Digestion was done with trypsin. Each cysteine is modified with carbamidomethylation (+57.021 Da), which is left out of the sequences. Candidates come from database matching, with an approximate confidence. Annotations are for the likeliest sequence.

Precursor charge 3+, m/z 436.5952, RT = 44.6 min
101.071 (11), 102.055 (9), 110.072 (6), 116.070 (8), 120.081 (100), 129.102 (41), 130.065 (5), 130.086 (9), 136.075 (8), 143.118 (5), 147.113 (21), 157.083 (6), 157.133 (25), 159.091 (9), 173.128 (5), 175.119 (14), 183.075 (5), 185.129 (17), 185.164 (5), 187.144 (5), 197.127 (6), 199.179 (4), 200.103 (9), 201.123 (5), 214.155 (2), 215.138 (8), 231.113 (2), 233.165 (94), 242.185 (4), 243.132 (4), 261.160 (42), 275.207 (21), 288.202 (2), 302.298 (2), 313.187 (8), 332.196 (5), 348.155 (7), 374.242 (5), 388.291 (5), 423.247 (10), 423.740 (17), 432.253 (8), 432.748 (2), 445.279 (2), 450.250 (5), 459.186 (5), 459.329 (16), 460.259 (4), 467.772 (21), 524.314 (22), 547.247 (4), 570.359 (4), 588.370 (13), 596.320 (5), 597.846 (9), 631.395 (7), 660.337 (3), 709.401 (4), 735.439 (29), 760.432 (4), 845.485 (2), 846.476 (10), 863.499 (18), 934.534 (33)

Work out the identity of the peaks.
y1: 147.113
y2: 275.207
y3: 388.291
y4: 459.329
y5: 588.370
y6: 735.439
y7: 863.499
y7++: 432.253
y8: 934.534
y8++: 467.772
y9++: 524.314
y10++: 597.846
b2: 261.160
b3: 374.242
b4: 445.279
y1-H2O: 129.102
y1-NH3: 130.086
y5-H2O: 570.359
y7-H2O: 845.485
y7-NH3: 846.476
y7-H2O++: 423.247
y7-NH3++: 423.740
a2: 233.165
int(LA-CO): 157.133
int(LA): 185.129
int(AQ): 200.103
int(IK): 242.185
int(LAQ): 313.187
int(FLA): 332.196
int(FEA): 348.155
Imm-Q: 101.071
Imm-E: 102.055
Imm-F: 120.081

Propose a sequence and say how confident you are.
IFLAQFEAIKK
Conf.: 0.99